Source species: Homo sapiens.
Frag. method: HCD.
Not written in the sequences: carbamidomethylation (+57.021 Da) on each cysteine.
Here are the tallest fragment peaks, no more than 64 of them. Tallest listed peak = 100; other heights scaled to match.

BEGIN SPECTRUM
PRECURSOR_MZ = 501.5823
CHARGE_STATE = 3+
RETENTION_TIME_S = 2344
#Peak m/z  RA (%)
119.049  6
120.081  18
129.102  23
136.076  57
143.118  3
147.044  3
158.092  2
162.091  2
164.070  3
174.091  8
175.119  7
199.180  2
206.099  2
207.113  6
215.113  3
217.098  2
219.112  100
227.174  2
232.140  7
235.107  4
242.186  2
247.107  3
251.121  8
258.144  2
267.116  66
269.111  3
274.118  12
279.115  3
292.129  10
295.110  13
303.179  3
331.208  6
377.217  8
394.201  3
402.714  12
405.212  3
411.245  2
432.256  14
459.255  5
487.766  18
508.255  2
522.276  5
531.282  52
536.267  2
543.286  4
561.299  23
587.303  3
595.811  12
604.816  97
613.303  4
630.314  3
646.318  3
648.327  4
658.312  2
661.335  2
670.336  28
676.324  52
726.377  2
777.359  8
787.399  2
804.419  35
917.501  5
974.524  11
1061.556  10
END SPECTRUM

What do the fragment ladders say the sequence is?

Precursor m/z = 501.5823, charge = 3+, neutral mass = 1501.725 Da.

Beginning at water plus a proton (19.018), read the y ions from the C-terminus:
y1 175.119: +156.101 = R
y2 232.140: +57.021 = G
y3 331.208: +99.068 = V
y4 432.256: +101.048 = T
y5 561.299: +129.043 = E
y6 676.324: +115.025 = D
y7 804.419: +128.095 = K
y8 917.501: +113.082 = L/I
y9 974.524: +57.023 = G
y10 1061.556: +87.032 = S
Delta mass, final y ion to intact peptide (MH+): 441.18 = a gap (residues unknown)

Combined: <gap 441.18>SGLKDETVGR. These steps give only the mass of each gap. I and L are not distinguished.

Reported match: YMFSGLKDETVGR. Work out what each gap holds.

YMF weighs 441.172, for the gap of 441.18.
Peptide mass: 1501.724 Da (calculated).

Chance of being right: 0.99
Fragment ions: {"120.08": "imm F", "136.08": "imm Y", "158.09": "y1-NH3+", "175.12": "y1+", "207.11": "int(FS-CO)", "215.11": "y2-NH3+", "217.10": "int(FS-H2O)", "232.14": "y2+", "235.11": "int(FS)", "242.19": "int(LK)", "251.12": "int(MF-CO)", "258.14": "int(SGL)", "267.12": "a2+", "274.12": "int(FSG-H2O)", "279.12": "int(MF)", "292.13": "int(FSG)", "295.11": "b2+", "331.21": "y3+", "394.20": "y7-NH3++", "402.71": "y7++", "405.21": "int(FSGL)", "432.26": "y4+", "459.26": "y8++", "487.77": "y9++", "522.28": "y10-H2O++", "531.28": "y10++", "543.29": "y5-H2O+", "561.30": "y5+", "595.81": "y11-H2O++", "604.82": "y11++", "658.31": "y6-H2O+", "661.34": "y12-H2O++", "670.34": "y12++", "676.32": "y6+", "787.40": "y7-NH3+", "804.42": "y7+", "917.50": "y8+", "974.52": "y9+", "1061.56": "y10+"}